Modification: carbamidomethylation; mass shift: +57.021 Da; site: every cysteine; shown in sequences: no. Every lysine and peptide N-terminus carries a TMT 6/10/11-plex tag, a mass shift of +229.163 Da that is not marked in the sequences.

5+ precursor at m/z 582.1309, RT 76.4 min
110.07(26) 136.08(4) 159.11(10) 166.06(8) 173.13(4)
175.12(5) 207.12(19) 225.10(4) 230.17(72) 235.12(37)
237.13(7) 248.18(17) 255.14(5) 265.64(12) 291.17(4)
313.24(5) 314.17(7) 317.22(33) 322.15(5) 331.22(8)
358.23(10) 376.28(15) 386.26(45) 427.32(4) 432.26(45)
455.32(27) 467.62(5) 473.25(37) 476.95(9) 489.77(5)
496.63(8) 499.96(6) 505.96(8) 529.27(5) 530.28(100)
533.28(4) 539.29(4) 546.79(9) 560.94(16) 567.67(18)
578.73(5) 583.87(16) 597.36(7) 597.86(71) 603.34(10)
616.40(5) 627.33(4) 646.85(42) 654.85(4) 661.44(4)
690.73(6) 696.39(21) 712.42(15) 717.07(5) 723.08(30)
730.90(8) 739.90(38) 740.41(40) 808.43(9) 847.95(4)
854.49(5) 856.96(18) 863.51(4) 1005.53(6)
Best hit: QDGPLPKPHSVSLNDTETRK - 0.99
Modifications: only the fixed ones; Chemical formula: C118[13C]12H215N32[15N]3O39; Intensity explained: 76%; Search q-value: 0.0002; Protein's organism: Mus musculus; Stretches of unproven order: T16-E17, T18-R19
Annotation:
110.07,imm H
207.12,internal-PH-CO
225.10,internal-HS
230.17,whole tag
235.12,internal-PH
317.22,y3++
322.15,internal-PHS
358.23,b1
376.28,y1
427.32,internal-PK-CO
432.26,y5++
455.32,internal-PK
473.25,b2
476.95,b9+++
489.77,y6++
505.96,b10+++
530.28,b3
539.29,y12+++
546.79,y7++
578.73,precursor-NH3^5
597.86,b7++
603.34,y8++
616.40,y3-NH3
627.33,b4
646.85,y9++
690.73,y14+++
696.39,y10++
712.42,a5
723.08,y15+++
730.90,y11-H2O++
739.90,y11++
740.41,b5
808.43,y12++
847.95,y13-H2O++
856.96,y13++
863.51,y5

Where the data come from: Organism: Mus musculus. Experimental condition: material: primary lung fibroblasts; tmt channels: control, hypoosmotic, hyperosmotic, low temperature, high temperature (duplicates) mixed in one run. Proteins were proteolysed with trypsin. Fragmentation was carried out by HCD, with Q Exactive as the instrument.